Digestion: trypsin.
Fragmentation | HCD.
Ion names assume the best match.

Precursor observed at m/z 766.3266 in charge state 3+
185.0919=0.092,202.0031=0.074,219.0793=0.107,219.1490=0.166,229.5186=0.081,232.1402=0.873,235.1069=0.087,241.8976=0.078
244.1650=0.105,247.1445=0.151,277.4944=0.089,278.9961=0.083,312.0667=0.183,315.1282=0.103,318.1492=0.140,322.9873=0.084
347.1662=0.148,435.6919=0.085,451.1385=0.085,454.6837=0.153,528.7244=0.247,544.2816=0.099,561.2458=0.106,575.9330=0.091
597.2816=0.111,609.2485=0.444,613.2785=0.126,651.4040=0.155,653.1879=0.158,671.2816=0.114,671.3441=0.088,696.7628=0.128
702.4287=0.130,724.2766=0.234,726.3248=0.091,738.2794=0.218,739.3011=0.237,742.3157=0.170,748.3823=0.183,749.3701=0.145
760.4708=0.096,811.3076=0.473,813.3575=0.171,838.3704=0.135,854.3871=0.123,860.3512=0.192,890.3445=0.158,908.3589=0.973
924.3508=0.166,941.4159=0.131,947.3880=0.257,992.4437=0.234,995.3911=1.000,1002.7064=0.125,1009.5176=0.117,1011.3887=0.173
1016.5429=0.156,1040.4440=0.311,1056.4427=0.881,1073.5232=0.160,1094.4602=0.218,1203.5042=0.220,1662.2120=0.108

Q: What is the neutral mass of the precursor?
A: The neutral mass is 2295.958 Da, from (m/z − 1.00728) × 3.

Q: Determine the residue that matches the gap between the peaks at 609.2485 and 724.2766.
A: Here the gap is 115.0281, a match for aspartate (D) with its residue mass of 115.0269.

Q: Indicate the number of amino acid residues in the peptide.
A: The peptide is 22 residues long.

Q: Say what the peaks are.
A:
y(2) +GR: 232.1402
y(3) +D: 347.1662
y(5) +MM: 609.2485
y(6) +D: 724.2766
y(7) +S: 811.3076
y(8) +P: 908.3589
y(8)(2+): 454.6837
y(9) +S: 995.3911
y(10) +V: 1094.4602
b(2) +M(ox)A: 219.0793
b(3) +V: 318.1492
b(6) +SHA: 613.2785
b(7) +E: 742.3157
b(8) +A: 813.3575
b(9)(2+) +G: 435.6919
b(10) +A: 941.4159
b(11) +D: 1056.4427
b(11)(2+): 528.7244
b(12) +F: 1203.5042
y(8)-H2O: 890.3445
b(11)-CH4SO: 992.4437
SP internal: 185.0919
FV-CO internal: 219.1490
FV internal: 247.1445
AGAD internal: 315.1282

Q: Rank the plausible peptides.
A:
#1 M(ox)AVSHAEAGADFVSPSDMMDGR 99%

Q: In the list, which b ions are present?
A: b2, b3, b6, b7, b8, b9, b10, b11 and b12.

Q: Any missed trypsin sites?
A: The peptide contains none.